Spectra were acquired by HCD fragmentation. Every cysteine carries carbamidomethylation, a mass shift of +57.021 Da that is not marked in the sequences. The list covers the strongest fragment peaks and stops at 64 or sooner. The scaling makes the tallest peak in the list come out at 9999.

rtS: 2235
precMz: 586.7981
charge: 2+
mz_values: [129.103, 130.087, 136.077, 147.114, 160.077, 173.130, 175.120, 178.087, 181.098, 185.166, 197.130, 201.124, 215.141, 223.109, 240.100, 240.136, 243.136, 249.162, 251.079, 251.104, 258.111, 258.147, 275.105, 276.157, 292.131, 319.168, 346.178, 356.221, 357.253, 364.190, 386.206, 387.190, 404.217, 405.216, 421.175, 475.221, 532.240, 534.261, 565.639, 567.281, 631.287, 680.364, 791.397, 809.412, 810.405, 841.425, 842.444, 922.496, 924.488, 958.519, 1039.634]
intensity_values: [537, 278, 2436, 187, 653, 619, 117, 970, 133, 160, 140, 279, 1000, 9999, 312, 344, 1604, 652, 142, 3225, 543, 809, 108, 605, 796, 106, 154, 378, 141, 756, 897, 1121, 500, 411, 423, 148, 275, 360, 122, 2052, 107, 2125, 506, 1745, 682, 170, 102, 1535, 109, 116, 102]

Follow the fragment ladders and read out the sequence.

Precursor: m/z 586.7981; charge: 2+; neutral mass: 1171.582 Da.

The y series is read from the C-terminus and starts from water plus a proton (19.018):
y1 147.114: +128.096 = K
y2 276.157: +129.043 = E
y3 404.217: +128.060 = Q
y4 567.281: +163.064 = Y
y5 680.364: +113.083 = L/I
y6 809.412: +129.048 = E
y7 922.496: +113.084 = L/I
Spacing between the final y ion and MH+: 250.09 = a mass that would fit S + Y

b ladder from the N-terminus, baseline proton = 1.007:
b2 251.104: +250.097 = a mass that would fit S + Y
b3 364.190: +113.086 = L/I

Combined: <250.097>LELYQEK. These steps give only the mass of each gap. Read L as L or I.

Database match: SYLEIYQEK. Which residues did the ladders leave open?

250.097: SY, 250.095 by calculation
Total: 1171.576 Da calculated, 1171.582 Da from the precursor.

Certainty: 99%
Peak identities:
147.114,y1
276.157,y2
404.217,y3
567.281,y4
680.364,y5
809.412,y6
922.496,y7
251.104,b2
364.190,b3
129.103,y1-H2O
130.087,y1-NH3
258.147,y2-H2O
386.206,y3-H2O
387.190,y3-NH3
791.397,y6-H2O
346.178,b3-H2O
475.221,b4-H2O
223.109,a2
215.141,int. LE-CO
240.100,int. QE-H2O
243.136,int. LE
258.111,int. QE
292.131,int. YQ
356.221,int. LEI
405.216,int. IYQ
421.175,int. YQE
534.261,int. EIYQ
136.077,immonium Y